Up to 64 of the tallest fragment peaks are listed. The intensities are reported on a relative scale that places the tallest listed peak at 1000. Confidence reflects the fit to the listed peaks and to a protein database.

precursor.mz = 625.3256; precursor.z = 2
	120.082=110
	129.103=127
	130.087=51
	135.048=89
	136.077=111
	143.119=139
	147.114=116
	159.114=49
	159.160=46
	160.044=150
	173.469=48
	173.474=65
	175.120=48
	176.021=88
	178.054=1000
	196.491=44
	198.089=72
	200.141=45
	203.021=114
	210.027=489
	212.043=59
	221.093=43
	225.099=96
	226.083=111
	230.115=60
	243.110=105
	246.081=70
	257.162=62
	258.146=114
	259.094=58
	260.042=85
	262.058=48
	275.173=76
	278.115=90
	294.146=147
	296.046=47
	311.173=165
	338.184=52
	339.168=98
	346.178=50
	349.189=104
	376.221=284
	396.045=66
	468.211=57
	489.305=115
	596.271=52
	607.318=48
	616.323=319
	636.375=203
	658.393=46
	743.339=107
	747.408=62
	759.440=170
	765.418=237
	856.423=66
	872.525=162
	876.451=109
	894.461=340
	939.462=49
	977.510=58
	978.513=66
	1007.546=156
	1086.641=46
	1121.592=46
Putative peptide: QNIEEFLTQK [very strong]
Modified residues: none
Formula: C55H88N14O19
Precursor error: +1.3 ppm
Share of listed intensity explained: 45%
Bonds covered: 9 of 9
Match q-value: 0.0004
Neutral mass: 1248.637 Da
Labelled peaks:
* 147.114 = y1 +K
* 275.173 = y2 +Q
* 376.221 = y3 +T
* 489.305 = y4 +L
* 636.375 = y5 +F
* 765.418 = y6 +E
* 894.461 = y7 +E
* 1007.546 = y8 +I
* 1121.592 = y9 +N
* 243.110 = b2 +QN
* 129.103 = y1-H2O
* 130.087 = y1-NH3
* 257.162 = y2-H2O
* 258.146 = y2-NH3
* 747.408 = y6-H2O
* 876.451 = y7-H2O
* 225.099 = b2-H2O
* 226.083 = b2-NH3
* 338.184 = b3-H2O
* 339.168 = b3-NH3
* 468.211 = b4-NH3
* 596.271 = b5-H2O
* 743.339 = b6-H2O
* 856.423 = b7-H2O
* 616.323 = p-H2O++
* 230.115 = int(TQ)
* 259.094 = int(EE)
* 120.082 = immonium F

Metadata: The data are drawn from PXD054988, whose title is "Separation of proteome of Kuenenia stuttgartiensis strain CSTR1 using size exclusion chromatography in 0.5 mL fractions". The biological material was derived from Candidatus Kuenenia stuttgartensis. Conditions of this sample: run type: fraction series; strain: CSTR1; material: cell extract; extract: size exclusion fraction F18 (0.5 mL); fraction: F18. Digested with trypsin. Spectra from Orbitrap Fusion, fragmentation method HCD.